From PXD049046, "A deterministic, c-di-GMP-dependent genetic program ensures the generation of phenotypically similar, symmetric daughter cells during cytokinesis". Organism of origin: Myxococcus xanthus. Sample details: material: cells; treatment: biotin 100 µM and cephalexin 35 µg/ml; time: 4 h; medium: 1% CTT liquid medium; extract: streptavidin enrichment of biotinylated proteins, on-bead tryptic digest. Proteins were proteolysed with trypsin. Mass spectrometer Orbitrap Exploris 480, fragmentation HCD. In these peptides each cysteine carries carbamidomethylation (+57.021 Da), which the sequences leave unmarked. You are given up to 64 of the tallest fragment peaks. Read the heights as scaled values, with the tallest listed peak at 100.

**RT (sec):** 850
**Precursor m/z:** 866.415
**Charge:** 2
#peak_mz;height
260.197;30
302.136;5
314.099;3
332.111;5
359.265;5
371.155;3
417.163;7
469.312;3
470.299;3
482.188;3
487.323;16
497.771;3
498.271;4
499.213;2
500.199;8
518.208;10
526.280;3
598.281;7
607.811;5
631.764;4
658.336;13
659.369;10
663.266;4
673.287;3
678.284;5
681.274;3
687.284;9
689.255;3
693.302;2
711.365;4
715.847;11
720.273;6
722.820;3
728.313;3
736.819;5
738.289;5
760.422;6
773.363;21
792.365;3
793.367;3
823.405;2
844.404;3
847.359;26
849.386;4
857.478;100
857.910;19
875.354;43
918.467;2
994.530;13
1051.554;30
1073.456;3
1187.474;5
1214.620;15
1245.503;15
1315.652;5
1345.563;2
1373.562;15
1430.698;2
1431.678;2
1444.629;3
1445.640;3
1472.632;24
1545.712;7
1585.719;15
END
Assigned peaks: 857.48 -> y8, 875.35 -> b8, 1051.55 -> y10, 260.20 -> y2, 847.36 -> a8, 1472.63 -> b14, 773.36 -> y14^2, 857.91 -> parent-NH3^2, 487.32 -> y4, 1373.56 -> b13, 1245.50 -> b12, 1214.62 -> y11, 1585.72 -> b15, 994.53 -> y9, 658.34 -> y12^2, 715.85 -> y13^2, 518.21 -> b5, 659.37 -> y6, 687.28 -> b13^2, 500.20 -> b5-H2O, 1545.71 -> y14, 417.16 -> b4, 598.28 -> PTGDQV internal, 760.42 -> y7, 678.28 -> b13-H2O^2, 607.81 -> y11^2, 1315.65 -> y12, 738.29 -> b7, 736.82 -> b14^2, 332.11 -> N[Deamidated]DT internal, 359.27 -> y3, 302.14 -> b3, 663.27 -> b6-H2O, 470.30 -> y4-NH3, 526.28 -> y10^2, 497.77 -> y9^2, 1073.46 -> b10, 1445.64 -> a14 isotope, 681.27 -> b6, 793.37 -> b15^2, 1444.63 -> a14, 371.16 -> PTGD internal, 469.31 -> y4-H2O, 728.31 -> b14-NH3^2, 314.10 -> N[Deamidated]DT-H2O internal, 1345.56 -> a13, 499.21 -> PTGDQ internal, 1430.70 -> y13
Matches:
1. SVN[Deamidated]DTYGHPTGDQVLK (99%)
Share of listed intensity explained: 91%; Cleavages seen: 13 of 15; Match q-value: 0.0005; Neutral mass: 1730.815 Da; Residues the ladder does not order: S1-V2, G11-D12